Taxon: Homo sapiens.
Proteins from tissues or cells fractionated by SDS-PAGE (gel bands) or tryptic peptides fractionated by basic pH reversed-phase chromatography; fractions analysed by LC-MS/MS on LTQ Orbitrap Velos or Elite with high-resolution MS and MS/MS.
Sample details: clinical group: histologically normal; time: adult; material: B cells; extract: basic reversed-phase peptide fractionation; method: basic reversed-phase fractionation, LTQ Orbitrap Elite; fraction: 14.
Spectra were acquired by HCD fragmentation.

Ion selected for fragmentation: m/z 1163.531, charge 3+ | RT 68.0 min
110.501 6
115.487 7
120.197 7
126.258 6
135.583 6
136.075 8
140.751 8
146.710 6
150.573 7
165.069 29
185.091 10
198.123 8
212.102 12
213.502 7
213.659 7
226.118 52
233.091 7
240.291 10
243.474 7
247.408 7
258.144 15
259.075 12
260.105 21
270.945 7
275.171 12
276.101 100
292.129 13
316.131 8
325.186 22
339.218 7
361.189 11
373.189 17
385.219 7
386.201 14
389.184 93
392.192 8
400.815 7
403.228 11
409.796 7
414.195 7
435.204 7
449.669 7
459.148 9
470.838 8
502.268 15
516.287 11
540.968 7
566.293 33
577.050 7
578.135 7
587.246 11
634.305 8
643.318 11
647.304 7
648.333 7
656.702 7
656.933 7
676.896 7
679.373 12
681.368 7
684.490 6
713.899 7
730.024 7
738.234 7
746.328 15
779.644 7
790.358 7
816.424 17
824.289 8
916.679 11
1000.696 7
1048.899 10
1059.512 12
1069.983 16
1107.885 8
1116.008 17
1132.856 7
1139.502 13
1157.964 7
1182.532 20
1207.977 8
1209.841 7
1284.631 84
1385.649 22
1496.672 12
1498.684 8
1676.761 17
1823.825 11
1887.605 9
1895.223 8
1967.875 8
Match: M[+15.9949]QLLEDYSEPQPSMFYQTPQNEHIYQQK
Confidence in the match: 0.90
Alternative assignments: none in contention
Mods: oxidation on M1; Monoisotopic mass: 3487.5701 Da; Explained intensity: 51%; Source protein: Rap guanine nucleotide exchange factor 1 (RAPGEF1, Q13905); Protein positions: 555-582; Protein's organism: Homo sapiens
Fragment assignments:
  276.101 b2
  389.184 b3
  1284.631 y10
  226.118 internal PQ
  566.293 y4
  325.186 b3-CH4SO
  816.424 y6
  1069.983 y17++
  502.268 b4
  746.328 b6
  258.144 y2-NH3
  386.201 y3-NH3
  292.129 internal YQ
  679.373 y5
  275.171 y2
  212.102 b2-CH4SO
  1059.512 y8
  259.075 b2-NH3
  361.189 a3
  403.228 y3
  185.091 internal PS
  316.131 internal PSM
  634.305 y10-NH3++
  136.075 imm. Y
  198.123 internal PQ-CO
  385.219 y3-H2O